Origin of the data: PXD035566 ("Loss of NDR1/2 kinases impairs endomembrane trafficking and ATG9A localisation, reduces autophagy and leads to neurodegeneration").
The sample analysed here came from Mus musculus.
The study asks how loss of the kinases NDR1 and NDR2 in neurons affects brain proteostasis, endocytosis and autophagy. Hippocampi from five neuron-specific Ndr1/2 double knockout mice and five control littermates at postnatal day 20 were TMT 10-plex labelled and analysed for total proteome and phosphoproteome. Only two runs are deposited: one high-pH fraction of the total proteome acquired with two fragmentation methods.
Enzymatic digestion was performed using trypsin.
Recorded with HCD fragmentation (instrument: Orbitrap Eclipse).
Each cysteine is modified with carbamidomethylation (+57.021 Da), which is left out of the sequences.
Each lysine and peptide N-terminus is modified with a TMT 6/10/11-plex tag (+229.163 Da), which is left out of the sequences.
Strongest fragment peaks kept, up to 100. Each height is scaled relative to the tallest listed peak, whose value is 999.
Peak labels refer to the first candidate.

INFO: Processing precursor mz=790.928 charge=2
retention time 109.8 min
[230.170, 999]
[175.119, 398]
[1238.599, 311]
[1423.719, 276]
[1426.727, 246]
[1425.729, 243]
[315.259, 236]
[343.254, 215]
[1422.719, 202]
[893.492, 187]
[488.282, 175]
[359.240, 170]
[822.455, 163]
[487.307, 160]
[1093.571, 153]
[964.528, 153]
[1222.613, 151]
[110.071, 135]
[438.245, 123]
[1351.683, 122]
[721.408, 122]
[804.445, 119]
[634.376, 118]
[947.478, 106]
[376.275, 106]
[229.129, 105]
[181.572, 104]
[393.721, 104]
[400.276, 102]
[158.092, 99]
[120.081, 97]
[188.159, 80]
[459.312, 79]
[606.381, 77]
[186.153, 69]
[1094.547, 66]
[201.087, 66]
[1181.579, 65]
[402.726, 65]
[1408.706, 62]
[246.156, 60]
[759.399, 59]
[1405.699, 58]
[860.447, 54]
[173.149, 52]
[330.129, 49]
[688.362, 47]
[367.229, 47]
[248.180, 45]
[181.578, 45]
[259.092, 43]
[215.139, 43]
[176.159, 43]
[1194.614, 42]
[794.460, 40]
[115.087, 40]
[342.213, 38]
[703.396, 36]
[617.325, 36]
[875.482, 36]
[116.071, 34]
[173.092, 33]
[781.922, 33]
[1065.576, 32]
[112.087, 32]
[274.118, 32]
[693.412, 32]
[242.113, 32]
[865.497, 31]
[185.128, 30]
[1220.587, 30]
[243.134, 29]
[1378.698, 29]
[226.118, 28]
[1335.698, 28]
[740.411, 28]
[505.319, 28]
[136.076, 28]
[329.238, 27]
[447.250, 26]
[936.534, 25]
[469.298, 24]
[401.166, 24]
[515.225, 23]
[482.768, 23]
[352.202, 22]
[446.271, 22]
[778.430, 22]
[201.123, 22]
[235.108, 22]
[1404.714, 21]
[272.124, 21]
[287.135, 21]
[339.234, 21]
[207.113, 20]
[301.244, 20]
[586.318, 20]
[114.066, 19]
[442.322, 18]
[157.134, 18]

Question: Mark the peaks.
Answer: 175.119 y1+ | 246.156 y2+ | 359.240 y3+ | 488.282 y4+ | 617.325 y5+ | 688.362 y6+ | 759.399 y7+ | 860.447 y8+ | 947.478 y9+ | 1094.547 y10+ | 1181.579 y11+ | 1238.599 y12+ | 343.254 b1+ | 400.276 b2+ | 487.307 b3+ | 634.376 b4+ | 721.408 b5+ | 822.455 b6+ | 893.492 b7+ | 964.528 b8+ | 1093.571 b9+ | 1222.613 b10+ | 1335.698 b11+ | 158.092 y1-NH3+ | 229.129 y2-NH3+ | 342.213 y3-NH3+ | 1220.587 y12-H2O+ | 469.298 b3-H2O+ | 703.396 b5-H2O+ | 804.445 b6-H2O+ | 875.482 b7-H2O+ | 315.259 a1+ | 459.312 a3+ | 606.381 a4+ | 693.412 a5+ | 794.460 a6+ | 865.497 a7+ | 936.534 a8+ | 1065.576 a9+ | 1194.614 a10+ | 781.922 parent-H2O++ | 157.134 internal-LA-CO | 173.092 internal-TA | 185.128 internal-LA | 201.087 internal-AE | 207.113 internal-SF-CO | 215.139 internal-EL-CO | 235.108 internal-SF | 243.134 internal-EL | 259.092 internal-EE | 272.124 internal-AAE | 330.129 internal-AEE | 401.166 internal-AAEE | 112.087 imm. R-NH3 | 120.081 imm. F | 230.170 whole tag

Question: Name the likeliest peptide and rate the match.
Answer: LGSFSTAAEELAR
Assignment confidence: confident
Other contenders: none found

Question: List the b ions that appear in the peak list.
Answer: b1, b2, b3, b4, b5, b6, b7, b8, b9, b10 and b11.